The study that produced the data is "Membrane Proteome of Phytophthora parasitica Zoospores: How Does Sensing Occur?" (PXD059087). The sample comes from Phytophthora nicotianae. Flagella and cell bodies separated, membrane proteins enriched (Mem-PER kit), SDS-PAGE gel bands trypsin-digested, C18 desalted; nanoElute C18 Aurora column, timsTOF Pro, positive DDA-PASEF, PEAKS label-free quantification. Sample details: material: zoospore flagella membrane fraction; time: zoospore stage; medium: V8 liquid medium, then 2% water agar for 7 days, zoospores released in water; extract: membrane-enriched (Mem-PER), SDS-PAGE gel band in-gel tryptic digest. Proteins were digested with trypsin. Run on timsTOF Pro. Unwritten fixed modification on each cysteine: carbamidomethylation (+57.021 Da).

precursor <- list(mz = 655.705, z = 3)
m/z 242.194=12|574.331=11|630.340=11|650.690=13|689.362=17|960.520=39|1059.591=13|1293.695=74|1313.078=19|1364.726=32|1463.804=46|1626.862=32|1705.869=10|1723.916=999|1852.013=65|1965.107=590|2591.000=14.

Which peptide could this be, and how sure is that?
- IKPYVAPHVGTIDSALQR [99%]

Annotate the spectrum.
574.331 y5
689.362 y6
960.520 y9
1059.591 y10
1293.695 y12
1364.726 y13
1463.804 y14
1626.862 y15
1723.916 y16
1852.013 y17
1965.107 parent

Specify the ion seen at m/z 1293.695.
Assignment for m/z 1293.695: y12, i.e. the last 12 residues (PHVGTIDSALQR), charge 1+.